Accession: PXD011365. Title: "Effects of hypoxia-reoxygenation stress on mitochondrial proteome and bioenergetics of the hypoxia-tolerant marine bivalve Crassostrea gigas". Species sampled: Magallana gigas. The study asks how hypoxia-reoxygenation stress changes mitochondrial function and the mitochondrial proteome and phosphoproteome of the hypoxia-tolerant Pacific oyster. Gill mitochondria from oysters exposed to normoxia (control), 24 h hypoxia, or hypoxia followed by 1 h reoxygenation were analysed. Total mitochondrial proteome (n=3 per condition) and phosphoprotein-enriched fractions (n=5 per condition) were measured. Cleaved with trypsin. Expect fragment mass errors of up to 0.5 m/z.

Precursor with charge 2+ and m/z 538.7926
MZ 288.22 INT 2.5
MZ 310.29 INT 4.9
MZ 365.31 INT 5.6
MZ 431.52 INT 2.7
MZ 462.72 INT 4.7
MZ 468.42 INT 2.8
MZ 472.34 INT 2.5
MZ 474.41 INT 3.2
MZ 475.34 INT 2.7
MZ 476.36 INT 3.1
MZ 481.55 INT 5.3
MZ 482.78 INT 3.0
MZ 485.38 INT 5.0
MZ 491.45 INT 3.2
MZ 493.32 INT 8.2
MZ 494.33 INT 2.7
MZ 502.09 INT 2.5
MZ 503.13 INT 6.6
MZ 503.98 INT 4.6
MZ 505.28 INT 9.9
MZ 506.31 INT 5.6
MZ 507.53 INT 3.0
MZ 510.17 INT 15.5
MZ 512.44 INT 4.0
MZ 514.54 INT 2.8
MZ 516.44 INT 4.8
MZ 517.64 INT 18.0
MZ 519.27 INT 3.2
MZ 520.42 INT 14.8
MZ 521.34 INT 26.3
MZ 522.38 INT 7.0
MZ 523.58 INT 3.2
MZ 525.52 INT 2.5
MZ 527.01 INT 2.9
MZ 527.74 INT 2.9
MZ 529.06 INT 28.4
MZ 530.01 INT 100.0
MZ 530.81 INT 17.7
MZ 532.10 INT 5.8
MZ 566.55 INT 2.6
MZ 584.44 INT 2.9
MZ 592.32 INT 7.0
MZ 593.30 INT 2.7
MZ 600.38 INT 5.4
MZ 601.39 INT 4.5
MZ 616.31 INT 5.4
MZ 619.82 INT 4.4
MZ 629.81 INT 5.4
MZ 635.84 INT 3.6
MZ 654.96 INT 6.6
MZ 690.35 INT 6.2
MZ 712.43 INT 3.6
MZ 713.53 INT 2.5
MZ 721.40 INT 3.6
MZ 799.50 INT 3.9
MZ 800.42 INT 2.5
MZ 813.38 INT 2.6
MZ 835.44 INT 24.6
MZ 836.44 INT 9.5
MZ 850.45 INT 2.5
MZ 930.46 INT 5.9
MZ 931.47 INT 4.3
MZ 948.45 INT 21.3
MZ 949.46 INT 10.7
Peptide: KLNEVQSMK - firm
PTMs: none
Precursor mass error: +1.0 ppm
Share of listed intensity explained: 42%
Residues whose order the peaks leave open: M8-K9
Assignments: 365.31 -> y3 | 485.38 -> b4 | 493.32 -> y4 | 494.33 -> y4 M+1 | 530.01 -> precursor-H2O++ | 584.44 -> b5 | 592.32 -> y5 | 593.30 -> y5 M+1 | 712.43 -> b6 | 721.40 -> y6 | 799.50 -> b7 | 800.42 -> b7 M+1 | 835.44 -> y7 | 836.44 -> y7 M+1 | 948.45 -> y8 | 949.46 -> y8 M+1